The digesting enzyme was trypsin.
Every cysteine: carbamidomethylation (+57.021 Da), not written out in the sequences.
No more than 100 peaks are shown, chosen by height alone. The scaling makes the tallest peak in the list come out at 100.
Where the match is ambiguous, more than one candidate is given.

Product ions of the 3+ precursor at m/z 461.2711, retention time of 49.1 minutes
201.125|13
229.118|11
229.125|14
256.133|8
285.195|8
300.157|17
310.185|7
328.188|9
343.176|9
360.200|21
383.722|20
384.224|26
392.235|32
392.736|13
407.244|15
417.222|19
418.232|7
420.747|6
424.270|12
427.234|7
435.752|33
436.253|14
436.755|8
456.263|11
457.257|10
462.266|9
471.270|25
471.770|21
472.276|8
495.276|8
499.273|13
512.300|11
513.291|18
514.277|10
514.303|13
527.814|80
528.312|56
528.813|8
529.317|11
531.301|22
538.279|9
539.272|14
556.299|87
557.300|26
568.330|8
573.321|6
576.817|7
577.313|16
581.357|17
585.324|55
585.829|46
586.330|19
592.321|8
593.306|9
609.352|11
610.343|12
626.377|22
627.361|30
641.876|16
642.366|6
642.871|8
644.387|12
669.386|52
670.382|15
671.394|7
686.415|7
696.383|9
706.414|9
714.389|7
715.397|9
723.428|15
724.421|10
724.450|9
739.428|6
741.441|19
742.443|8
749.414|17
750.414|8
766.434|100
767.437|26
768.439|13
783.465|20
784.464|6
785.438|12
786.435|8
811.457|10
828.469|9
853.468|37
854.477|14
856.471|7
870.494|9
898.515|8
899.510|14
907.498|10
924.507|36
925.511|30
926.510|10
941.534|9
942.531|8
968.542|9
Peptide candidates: {"VLDLASPIGRGQR": "99%"}
Modifications: none
Theoretical neutral mass: 1380.7837 Da
Matched intensity: 65%
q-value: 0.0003
Order not fixed by the main ion series: G9-R10, G11-R13
Identified fragments: 766.434 y7-NH3, 556.299 y5-NH3, 527.814 y10++, 528.312 y10++ M+1, 585.324 y11++, 669.386 y6-NH3, 585.829 y11++ M+1, 853.468 y8-NH3, 924.507 y9-NH3, 435.752 y8++, 392.235 y7++, 925.511 y9-NH3 M+1, 557.300 y5-NH3 M+1, 767.437 y7-NH3 M+1, 471.270 y9++, 531.301 b11-H2O++, 360.200 y3, 471.770 y9++ M+1, 383.722 y7-NH3++, 783.465 y7, 586.330 y11++ M+2, 300.157 int DLA, 641.876 y12++, 436.253 y8++ M+1, 854.477 y8-NH3 M+1, 201.125 int LD-CO, 392.736 y7++ M+1, 768.439 y7-NH3 M+2, 499.273 y4-NH3, 424.270 int PIGR, 229.118 int LD, 609.352 int PIGRGQ, 926.510 y9-NH3 M+2, 696.383 b7, 870.494 y8, 328.188 b3, 343.176 y3-NH3, 941.534 y9, 472.276 y9++ M+2, 942.531 y9 M+1, 436.755 y8++ M+2, 528.813 y10++ M+2, 576.817 y11-NH3++, 686.415 y6, 427.234 y8-NH3++, 784.464 y7 M+1, 573.321 y5